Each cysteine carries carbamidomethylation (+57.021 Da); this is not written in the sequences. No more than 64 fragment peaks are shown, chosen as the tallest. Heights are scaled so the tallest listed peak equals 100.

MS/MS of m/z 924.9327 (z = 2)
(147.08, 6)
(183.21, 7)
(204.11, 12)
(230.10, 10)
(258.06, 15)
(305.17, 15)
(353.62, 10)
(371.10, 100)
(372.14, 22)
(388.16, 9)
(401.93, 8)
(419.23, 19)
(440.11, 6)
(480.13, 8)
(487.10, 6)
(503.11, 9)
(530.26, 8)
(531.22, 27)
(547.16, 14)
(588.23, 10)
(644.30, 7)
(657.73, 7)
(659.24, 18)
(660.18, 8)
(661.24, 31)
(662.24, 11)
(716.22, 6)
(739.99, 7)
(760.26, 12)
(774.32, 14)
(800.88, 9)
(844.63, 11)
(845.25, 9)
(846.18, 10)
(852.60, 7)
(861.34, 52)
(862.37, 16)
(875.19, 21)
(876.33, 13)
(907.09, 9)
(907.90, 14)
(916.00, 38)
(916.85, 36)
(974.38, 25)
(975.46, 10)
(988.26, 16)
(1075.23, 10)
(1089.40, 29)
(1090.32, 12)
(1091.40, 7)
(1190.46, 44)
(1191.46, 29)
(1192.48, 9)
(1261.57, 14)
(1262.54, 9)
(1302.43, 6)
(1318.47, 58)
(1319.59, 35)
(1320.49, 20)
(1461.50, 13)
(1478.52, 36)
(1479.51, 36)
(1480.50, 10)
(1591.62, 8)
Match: CPLCGATDISLNQNTGK - near certain, 99%
Modifications: only the fixed ones | Error: +0.1 ppm | Bonds covered: 15 of 16 | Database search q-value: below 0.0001 | Source protein: TFIIB-type zinc ribbon-containing protein (HMPREF0389_01375, D6GTD7) | Protein positions: 39-55 | Organism: Filifactor alocis | Observed mass: 1847.851 Da | Order not fixed by the main ion series: C1-P2
Peak assignments: 147.08: y1+, 204.11: y2+, 230.10: a2+, 258.06: b2+, 305.17: y3+, 371.10: b3+, 372.14: b3+ iso1, 401.93: y4-NH3+, 419.23: y4+, 503.11: a4+, 530.26: y5-NH3+, 531.22: b4+, 547.16: y5+, 588.23: b5+, 644.30: y6-NH3+, 659.24: b6+, 660.18: b6+ iso1, 661.24: y6+, 662.24: y6+ iso1, 739.99: y14++, 760.26: b7+, 774.32: y7+, 861.34: y8+, 862.37: y8+ iso1, 875.19: b8+, 876.33: b8+ iso1, 916.00: prec-H2O++, 974.38: y9+, 975.46: y9+ iso1, 988.26: b9+, 1075.23: b10+, 1089.40: y10+, 1090.32: y10+ iso1, 1190.46: y11+, 1191.46: y11+ iso1, 1261.57: y12+, 1262.54: y12+ iso1, 1302.43: b12+, 1318.47: y13+, 1319.59: y13+ iso1, 1461.50: y14-NH3+, 1478.52: y14+, 1479.51: y14+ iso1, 1591.62: y15+

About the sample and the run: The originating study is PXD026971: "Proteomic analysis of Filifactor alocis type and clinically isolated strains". Taxon: Filifactor alocis. Sample details: material: cells; medium: fastidious anaerobe agar; time: 3 days; extract: tryptic digest (PreOmics iST). Proteolytic enzyme: trypsin. Which instrument and fragmentation? Orbitrap Fusion and HCD. Expect fragment mass errors of up to 0.5 m/z.